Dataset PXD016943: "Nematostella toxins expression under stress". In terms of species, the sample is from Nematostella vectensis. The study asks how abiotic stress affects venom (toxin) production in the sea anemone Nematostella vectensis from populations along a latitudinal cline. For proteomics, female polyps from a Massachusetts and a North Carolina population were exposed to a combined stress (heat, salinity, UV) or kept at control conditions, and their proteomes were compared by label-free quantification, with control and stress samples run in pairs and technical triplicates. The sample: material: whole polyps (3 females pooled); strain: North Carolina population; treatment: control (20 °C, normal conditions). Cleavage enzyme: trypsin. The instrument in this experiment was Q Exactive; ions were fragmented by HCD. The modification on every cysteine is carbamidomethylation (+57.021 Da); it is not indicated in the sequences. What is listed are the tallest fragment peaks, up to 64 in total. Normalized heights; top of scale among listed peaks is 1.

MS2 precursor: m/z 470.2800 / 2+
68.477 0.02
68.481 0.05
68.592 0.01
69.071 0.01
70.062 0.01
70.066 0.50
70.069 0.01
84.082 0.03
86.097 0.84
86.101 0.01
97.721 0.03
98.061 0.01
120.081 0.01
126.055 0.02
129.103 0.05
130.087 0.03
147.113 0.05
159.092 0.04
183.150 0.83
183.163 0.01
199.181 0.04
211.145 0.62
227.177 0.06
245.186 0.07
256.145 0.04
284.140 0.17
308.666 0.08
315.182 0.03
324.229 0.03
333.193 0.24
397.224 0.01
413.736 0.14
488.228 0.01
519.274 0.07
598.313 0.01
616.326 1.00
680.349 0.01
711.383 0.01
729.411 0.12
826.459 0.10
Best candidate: LPIPWWK (almost certain)
Theoretical neutral mass: 938.5378 Da
Precursor mass error: +8.1 ppm
Cleavages seen: 6 of 6
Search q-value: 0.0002
Order not shown by the fragments: none
Peak identities: y1 at 147.113, y2 at 333.193, y3 at 519.274, y4 at 616.326, y4++ at 308.666, y5 at 729.411, y6 at 826.459, y6++ at 413.736, b2 at 211.145, b3 at 324.229, y1-H2O at 129.103, y1-NH3 at 130.087, y2-H2O at 315.182, y4-H2O at 598.313, a2 at 183.150, PW-CO internal at 256.145, PW internal at 284.140, IPW internal at 397.224, imm. P at 70.066, imm. K-NH3 at 84.082, imm. L/I at 86.097, imm. W at 159.092